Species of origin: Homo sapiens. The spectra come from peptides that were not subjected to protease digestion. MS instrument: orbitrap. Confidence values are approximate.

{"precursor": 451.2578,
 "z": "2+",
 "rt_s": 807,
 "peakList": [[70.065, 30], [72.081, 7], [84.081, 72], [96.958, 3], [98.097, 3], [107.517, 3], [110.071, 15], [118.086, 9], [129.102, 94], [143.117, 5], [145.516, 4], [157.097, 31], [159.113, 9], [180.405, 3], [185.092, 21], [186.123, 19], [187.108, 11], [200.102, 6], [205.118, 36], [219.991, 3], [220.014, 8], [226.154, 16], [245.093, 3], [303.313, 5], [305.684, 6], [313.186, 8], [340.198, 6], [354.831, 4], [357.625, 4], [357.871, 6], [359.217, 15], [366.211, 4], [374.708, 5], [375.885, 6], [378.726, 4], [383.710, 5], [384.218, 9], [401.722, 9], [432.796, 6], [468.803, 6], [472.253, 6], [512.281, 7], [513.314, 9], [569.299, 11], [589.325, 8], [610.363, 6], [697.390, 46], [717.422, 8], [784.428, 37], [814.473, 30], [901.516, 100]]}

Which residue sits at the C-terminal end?
Valine [V].

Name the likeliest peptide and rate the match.
SPKAQGKSV - 0.99

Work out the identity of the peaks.
imm(K-NH3) 84.081
b7 697.390
b8 784.428
y2 205.118
a2 157.097
y8 814.473
imm(P) 70.065
b2 185.092
int. GK 186.123
int. PK 226.154
y7++ 359.217
b6 569.299
y2-H2O 187.108
y1 118.086
b4 384.218
b3 313.186
y7 717.422
y6 589.325
imm(V) 72.081
b5 512.281
int. AQ 200.102
int. PKAQGK 610.363
b7-H2O++ 340.198
b8-H2O++ 383.710
b4-H2O 366.211

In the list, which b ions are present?
b2, b3, b4, b5, b6, b7 and b8.